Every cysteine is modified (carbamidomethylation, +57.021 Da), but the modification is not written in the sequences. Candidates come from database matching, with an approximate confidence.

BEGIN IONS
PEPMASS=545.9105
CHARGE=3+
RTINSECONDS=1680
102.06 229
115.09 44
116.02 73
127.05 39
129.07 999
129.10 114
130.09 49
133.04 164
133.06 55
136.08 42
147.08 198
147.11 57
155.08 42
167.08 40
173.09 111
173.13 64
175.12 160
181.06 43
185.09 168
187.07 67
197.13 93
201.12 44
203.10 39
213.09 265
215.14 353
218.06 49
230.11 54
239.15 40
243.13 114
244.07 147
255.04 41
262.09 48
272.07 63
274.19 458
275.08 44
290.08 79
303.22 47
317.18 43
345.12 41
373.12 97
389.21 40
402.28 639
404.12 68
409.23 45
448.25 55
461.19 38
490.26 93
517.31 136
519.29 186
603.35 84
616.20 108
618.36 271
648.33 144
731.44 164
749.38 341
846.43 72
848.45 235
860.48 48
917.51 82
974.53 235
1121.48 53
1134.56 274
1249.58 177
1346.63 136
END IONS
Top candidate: ECPDCGGELTDVRK
Certainty: 99%
Modified residues: only the fixed ones | Formula: C64H106N20O26S2 | Calculated monoisotopic mass: 1634.7029 Da | Precursor error: +4.2 ppm | Bonds covered: 12 of 13 | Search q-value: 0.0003 | Measured neutral mass: 1634.710 Da | Order not shown by the fragments: E1-C2
Peaks accounted for: 147.11 [y1 +K], 303.22 [y2 +R], 402.28 [y3 +V], 517.31 [y4 +D], 618.36 [y5 +T], 731.44 [y6 +L], 860.48 [y7 +E], 917.51 [y8 +G], 974.53 [y9 +G], 1134.56 [y10 +C], 1249.58 [y11 +D], 1346.63 [y12 +P], 290.08 [b2 +EC], 129.10 [y1-18], 130.09 [y1-17], 272.07 [b2-18], 102.06 [a1], 262.09 [a2], 275.08 [int(CGG)], 373.12 [int(CPD)], 404.12 [int(CGGE)], 616.20 [int(PDCGGE)], 133.04 [immonium C(cam)]
Probably co-isolated: EIVTEATATR, charge 2, m/z 545.79; its peaks: 175.12 [y1], 243.13 [b2], 448.25 [y4], 519.29 [y5], 648.33 [y6], 749.38 [y7], 848.45 [y8]

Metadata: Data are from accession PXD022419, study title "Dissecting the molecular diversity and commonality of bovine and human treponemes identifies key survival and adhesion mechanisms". Experimental condition: organism: Treponema sp. T19; material: cell pellet. The proteins were cleaved with trypsin. Spectra were acquired on Q Exactive.